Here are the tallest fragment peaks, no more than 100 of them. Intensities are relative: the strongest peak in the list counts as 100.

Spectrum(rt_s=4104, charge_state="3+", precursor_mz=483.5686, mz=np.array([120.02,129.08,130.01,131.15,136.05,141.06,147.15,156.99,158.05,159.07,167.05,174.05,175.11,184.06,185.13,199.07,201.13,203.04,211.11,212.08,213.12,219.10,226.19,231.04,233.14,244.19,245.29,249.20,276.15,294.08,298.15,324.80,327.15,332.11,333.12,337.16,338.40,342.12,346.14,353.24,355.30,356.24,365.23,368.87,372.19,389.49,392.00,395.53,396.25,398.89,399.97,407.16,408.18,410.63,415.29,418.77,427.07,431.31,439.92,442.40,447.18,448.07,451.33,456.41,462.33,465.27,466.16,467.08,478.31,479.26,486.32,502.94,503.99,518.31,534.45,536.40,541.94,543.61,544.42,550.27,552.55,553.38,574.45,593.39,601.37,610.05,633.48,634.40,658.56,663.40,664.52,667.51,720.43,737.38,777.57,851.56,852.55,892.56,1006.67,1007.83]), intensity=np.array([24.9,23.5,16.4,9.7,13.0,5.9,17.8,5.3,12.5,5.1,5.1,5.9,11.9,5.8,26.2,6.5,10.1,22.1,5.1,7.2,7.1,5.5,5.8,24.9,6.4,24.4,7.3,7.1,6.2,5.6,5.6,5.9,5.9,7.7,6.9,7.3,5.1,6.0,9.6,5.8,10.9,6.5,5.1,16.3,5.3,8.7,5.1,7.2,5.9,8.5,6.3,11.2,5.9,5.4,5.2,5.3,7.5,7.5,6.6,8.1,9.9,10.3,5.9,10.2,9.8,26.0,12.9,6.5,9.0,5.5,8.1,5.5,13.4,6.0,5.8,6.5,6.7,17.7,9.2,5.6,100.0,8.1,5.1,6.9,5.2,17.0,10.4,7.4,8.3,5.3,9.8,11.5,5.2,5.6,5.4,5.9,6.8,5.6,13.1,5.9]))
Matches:
#1 DDDPNDLKELFK - 0.99
Modified residues: none | Formula: C63H97N15O24 | Monoisotopic mass: 1447.6831 Da | Explained intensity: 37% | Backbone bonds with an ion: 10 of 11 | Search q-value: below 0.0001 | Observed mass: 1447.684 Da
Peak identities: F immonium (120.02) | y1-H2O (129.08) | y1 (147.15) | a2 (203.04) | b2 (231.04) | y2 (294.08) | b3 (346.14) | y9(3+) (368.87) | y6(2+) (389.49) | y3 or y10(3+) (407.16) | y7(2+) (447.18) | y8(2+) (503.99) | y4-H2O (518.31) | y4 (536.40) | y9(2+) (552.55) | y10(2+) (610.05) | y5 (664.52) | y11(2+) (667.51) | y6 (777.57) | y7 (892.56) | y8 (1006.67) | y8 isotope (1007.83)

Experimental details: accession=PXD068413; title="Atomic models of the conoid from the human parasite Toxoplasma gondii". Sample from Toxoplasma gondii. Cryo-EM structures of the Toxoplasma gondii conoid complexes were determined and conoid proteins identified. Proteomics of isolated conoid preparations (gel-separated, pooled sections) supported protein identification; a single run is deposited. The proteins underwent trypsin digestion. The data come from Orbitrap Eclipse. Fragments were measured at unit resolution, so match them within 0.5 m/z.